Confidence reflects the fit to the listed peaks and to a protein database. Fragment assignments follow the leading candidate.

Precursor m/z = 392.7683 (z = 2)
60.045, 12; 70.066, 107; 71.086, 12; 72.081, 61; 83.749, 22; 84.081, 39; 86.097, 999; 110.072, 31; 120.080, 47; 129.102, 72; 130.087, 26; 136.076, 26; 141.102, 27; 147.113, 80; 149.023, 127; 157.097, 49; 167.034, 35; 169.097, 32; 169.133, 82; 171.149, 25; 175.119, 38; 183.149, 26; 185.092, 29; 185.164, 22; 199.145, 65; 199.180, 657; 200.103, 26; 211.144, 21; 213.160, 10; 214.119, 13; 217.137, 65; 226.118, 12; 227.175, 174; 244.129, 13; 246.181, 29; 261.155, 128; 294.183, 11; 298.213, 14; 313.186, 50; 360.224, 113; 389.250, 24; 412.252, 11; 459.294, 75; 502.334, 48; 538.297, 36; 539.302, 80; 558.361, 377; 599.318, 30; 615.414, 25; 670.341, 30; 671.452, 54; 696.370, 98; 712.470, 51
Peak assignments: 72.081 is Imm-V; 84.081 is Imm-K-NH3; 86.097 is Imm-L/I; 129.102 is y1-H2O; 130.087 is y1-NH3; 147.113 is y1; 171.149 is internal VV-CO; 185.164 is internal IV-CO; 199.145 is internal VV; 199.180 is a2; 213.160 is internal IV; 214.119 is internal VN; 227.175 is b2; 244.129 is y2-NH3; 261.155 is y2; 298.213 is internal VVV; 313.186 is internal VVN; 360.224 is y3; 459.294 is y4; 558.361 is y5
Match: LIVVVNK
Confidence: 99%
Modifications: none
Calculated monoisotopic mass: 783.5218 Da
Explained intensity: 69%
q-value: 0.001
Precursor neutral mass: 783.522 Da

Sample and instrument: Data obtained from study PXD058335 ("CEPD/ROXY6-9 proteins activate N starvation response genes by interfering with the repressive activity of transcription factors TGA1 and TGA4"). The biological source of the sample is Arabidopsis thaliana. Recorded for this sample: strain: Col-0; material: root; treatment: biotin 150 µM, 1 h; extract: streptavidin pull-down of biotinylated proteins. The proteins underwent trypsin digestion. Data were collected on Q Exactive HF. Fragment peaks have been charge-reduced to 1+ wherever their charge could be determined.